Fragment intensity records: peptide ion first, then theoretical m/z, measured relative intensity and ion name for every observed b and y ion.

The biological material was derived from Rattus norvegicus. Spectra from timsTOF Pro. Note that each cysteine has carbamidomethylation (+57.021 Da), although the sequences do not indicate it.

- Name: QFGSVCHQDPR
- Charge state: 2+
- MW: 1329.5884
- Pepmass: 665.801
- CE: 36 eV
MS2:
272.1717/61 (y_2)
387.1987/100 (y_3)
515.2573/49 (y_4)
911.4152/45 (y_7)
1059.4313/28 (b_9)

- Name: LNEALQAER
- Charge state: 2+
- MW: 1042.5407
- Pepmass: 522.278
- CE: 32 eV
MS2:
228.1343/53 (b_2)
375.1987/65 (y_3)
428.2140/31 (b_4)
503.2572/34 (y_4)
616.3413/47 (y_5)
669.3566/50 (b_6)
687.3784/62 (y_6)
740.3937/35 (b_7)
816.4210/45 (y_7)
930.4639/100 (y_8)

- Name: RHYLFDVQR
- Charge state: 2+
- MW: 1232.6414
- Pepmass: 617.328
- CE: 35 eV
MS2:
294.1673/28 (b_2)
303.1775/82 (y_2)
402.2459/48 (y_3)
570.3147/49 (b_4)
664.3413/30 (y_5)
717.3831/50 (b_5)
777.4254/20 (y_6)
832.4100/100 (b_6)
931.4785/22 (b_7)
940.4887/93 (y_7)
1059.5370/21 (b_8)
1077.5476/30 (y_8)

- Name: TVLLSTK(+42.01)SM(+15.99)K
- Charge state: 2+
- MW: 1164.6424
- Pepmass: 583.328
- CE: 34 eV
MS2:
201.1234/60 (b_2)
314.2074/51 (b_3)
381.1802/33 (y_3)
427.2915/4 (b_4)
551.2858/19 (y_4)
652.3334/34 (y_5)
739.3655/72 (y_6)
852.4495/100 (y_7)
965.5336/65 (y_8)
1064.6021/12 (y_9)

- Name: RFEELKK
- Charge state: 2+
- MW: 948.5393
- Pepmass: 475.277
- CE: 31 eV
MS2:
275.2078/9 (y_2)
304.1768/36 (b_2)
388.2918/15 (y_3)
433.2194/36 (b_3)
517.3344/25 (y_4)
562.2620/100 (b_4)
675.3461/19 (b_5)
803.4410/72 (b_6)

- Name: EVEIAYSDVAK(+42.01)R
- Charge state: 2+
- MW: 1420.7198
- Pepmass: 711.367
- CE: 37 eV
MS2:
229.1183/49 (b_2)
345.2245/23 (y_2)
358.1609/49 (b_3)
416.2616/33 (y_3)
471.2449/29 (b_4)
515.3300/50 (y_4)
542.2820/26 (b_5)
630.3569/42 (y_5)
705.3454/13 (b_6)
717.3890/96 (y_6)
792.3774/20 (b_7)
880.4523/73 (y_7)
907.4044/26 (b_8)
951.4894/100 (y_8)
1064.5735/23 (y_9)
1077.5099/26 (b_10)
1193.6161/10 (y_10)

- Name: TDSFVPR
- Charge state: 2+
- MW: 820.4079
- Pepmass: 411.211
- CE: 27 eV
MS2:
272.1717/59 (y_2)
371.2401/58 (y_3)
518.3085/9 (y_4)
605.3406/100 (y_5)
720.3675/51 (y_6)

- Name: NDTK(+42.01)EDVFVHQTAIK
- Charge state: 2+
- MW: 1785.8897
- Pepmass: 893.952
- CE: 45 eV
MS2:
260.1969/38 (y_2)
331.1248/67 (b_3)
331.2340/48 (y_3)
432.2816/49 (y_4)
501.2303/40 (b_4)
560.3402/40 (y_5)
630.2729/49 (b_5)
697.3992/100 (y_6)
745.2999/49 (b_6)
796.4676/82 (y_7)
844.3683/68 (b_7)
943.5359/51 (y_8)
991.4367/32 (b_8)
1042.6044/29 (y_9)
1090.5051/32 (b_9)
1157.6313/42 (y_10)
1227.5641/7 (b_10)
1286.6740/36 (y_11)
1355.6227/17 (b_11)
1456.7794/26 (y_12)
1527.7074/38 (b_13)
1640.7915/31 (b_14)

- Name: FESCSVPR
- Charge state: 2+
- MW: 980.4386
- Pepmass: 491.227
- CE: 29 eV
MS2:
272.1717/52 (y_2)
364.1503/34 (b_3)
458.2722/18 (y_4)
618.3028/63 (y_5)
705.3348/100 (y_6)
834.3774/43 (y_7)

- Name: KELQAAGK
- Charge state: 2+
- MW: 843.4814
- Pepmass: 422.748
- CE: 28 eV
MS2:
204.1343/92 (y_2)
258.1448/32 (b_2)
275.1714/100 (y_3)
346.2085/53 (y_4)
371.2289/28 (b_3)
474.2671/51 (y_5)
499.2875/32 (b_4)
570.3246/43 (b_5)
587.3511/49 (y_6)
641.3617/35 (b_6)
698.3832/49 (b_7)
716.3937/93 (y_7)